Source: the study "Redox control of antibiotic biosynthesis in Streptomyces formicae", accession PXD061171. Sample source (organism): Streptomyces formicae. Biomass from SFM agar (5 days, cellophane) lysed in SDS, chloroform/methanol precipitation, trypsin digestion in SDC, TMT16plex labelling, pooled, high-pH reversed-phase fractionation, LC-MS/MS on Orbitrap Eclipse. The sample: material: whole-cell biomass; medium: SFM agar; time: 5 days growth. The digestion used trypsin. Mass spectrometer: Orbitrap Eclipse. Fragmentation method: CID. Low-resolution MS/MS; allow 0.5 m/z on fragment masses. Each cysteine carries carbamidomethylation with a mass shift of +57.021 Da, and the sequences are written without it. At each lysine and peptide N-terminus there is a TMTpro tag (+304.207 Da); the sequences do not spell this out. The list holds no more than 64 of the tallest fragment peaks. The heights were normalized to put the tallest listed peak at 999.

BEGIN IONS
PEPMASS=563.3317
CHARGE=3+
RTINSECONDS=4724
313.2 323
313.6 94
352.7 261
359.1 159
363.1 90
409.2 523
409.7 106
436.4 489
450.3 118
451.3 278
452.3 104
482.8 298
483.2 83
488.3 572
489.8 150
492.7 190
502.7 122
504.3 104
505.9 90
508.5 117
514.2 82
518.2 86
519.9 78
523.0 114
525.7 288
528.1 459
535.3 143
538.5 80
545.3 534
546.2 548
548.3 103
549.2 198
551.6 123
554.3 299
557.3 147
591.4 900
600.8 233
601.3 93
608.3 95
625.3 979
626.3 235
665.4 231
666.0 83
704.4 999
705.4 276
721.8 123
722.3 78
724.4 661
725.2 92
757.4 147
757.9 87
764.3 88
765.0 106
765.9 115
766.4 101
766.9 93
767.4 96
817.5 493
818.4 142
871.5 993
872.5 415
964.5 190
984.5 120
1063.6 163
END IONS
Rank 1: TANLLFVHELAR
P(correct): 0.99
Not ruled out: none
Mass error: -0.5 ppm
Matched intensity: 61%
Cleavages seen: 9 of 11
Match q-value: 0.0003
Neutral mass: 1686.973 Da
Explained peaks:
359.1 y3 +LAR
488.3 y4 +E
625.3 y5 +H
313.2 y5²⁺
724.4 y6 +V
871.5 y7 +F
436.4 y7²⁺
984.5 y8 +L
492.7 y8²⁺
549.2 y9²⁺ +L
591.4 b3 +TAN
704.4 b4 +L
817.5 b5 +L
964.5 b6 +F
482.8 b6²⁺
1063.6 b7 +V
600.8 b8²⁺ +H
665.4 b9²⁺ +E
721.8 b10²⁺ +L
757.4 b11²⁺ +A
608.3 y5-NH3
626.3 y5 isotope
705.4 b4 isotope
725.2 y6 isotope
818.4 b5 isotope
872.5 y7 isotope